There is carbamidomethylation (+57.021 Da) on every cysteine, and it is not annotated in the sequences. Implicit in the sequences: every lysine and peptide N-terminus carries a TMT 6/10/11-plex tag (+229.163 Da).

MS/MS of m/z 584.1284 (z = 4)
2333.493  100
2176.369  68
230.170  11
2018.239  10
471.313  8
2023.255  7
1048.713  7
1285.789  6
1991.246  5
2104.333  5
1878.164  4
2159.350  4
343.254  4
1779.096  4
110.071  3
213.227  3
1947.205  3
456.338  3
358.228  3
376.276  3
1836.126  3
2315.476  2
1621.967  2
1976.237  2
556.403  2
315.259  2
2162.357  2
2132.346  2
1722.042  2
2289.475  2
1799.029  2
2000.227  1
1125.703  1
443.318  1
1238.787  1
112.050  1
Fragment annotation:
376.276: y1
1048.713: y5
1779.096: y10
1878.164: y11
1991.246: y12
343.254: b1
456.338: b2
1285.789: b8
315.259: a1
2333.493: prec
230.170: cleaved tag
Ranking: {"LLVGNKSDLTTKK": "90%"}
Calculated mass: 2332.4865 Da; Backbone bonds with an ion: 5 of 12; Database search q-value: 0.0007

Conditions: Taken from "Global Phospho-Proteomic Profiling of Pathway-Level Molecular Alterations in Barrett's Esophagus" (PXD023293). Sample from Homo sapiens. Experimental condition: material: esophageal biopsy; multiplexed: Barrett's esophagus, paired adjacent normal and non-Barrett's control biopsies. The digestion used trypsin. Data were collected on Q Exactive HF-X. These are deconvoluted peaks, so an ion of higher charge, the precursor included, can appear at its 1+ m/z.